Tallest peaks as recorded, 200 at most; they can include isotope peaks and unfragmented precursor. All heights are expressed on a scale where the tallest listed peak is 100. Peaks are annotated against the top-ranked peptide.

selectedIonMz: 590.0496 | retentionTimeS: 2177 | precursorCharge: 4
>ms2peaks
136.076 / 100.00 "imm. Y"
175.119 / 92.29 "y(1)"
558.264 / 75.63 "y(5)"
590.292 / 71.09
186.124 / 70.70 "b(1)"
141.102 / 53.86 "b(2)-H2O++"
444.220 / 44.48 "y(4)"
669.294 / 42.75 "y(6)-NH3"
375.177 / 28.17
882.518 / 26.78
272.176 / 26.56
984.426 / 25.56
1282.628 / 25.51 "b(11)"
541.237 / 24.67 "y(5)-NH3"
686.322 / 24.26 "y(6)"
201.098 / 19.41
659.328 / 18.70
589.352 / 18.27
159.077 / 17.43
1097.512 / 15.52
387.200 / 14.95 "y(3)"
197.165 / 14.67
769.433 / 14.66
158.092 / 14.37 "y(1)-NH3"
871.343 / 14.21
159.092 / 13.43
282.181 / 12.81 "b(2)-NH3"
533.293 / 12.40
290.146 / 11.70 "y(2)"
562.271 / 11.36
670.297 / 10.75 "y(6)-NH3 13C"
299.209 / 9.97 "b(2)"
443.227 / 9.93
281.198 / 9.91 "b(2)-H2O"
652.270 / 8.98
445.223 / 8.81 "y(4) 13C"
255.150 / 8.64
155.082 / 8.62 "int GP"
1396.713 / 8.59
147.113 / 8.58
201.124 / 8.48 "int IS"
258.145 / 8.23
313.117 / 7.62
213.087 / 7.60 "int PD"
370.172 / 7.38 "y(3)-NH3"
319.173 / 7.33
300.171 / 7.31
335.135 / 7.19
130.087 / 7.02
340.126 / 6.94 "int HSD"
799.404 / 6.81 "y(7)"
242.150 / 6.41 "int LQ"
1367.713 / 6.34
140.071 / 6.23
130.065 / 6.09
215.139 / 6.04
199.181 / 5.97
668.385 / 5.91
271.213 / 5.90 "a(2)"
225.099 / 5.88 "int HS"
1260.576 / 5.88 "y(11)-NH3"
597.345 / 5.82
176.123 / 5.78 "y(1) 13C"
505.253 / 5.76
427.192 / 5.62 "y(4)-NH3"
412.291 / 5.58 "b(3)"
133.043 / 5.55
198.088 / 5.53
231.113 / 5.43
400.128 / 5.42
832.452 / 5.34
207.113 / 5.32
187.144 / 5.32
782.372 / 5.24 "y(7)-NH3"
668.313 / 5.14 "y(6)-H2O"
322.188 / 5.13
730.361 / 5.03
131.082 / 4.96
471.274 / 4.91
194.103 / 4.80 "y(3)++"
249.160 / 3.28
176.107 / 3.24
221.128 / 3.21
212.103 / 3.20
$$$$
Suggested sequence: [+57.0215]-KLISVDTEHSDIYLQNGPDR (fairly confident, 90%)
Formula: C101H161N29O36; Precursor mass error: +1.4 ppm; Bonds covered: 11 of 19; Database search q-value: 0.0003; Source protein: Ceruloplasmin (CP, F6PQ46); Residues the ladder does not order: S4-D11, I12-Y13

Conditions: The biological material was derived from Equus caballus. Recorded for this sample: material: synovial fluid; health: osteoarthritis; extract: ProteoMiner low-abundance protein enrichment, on-bead tryptic digest. Proteins were subjected to digestion with trypsin. Instrument of acquisition: Q Exactive.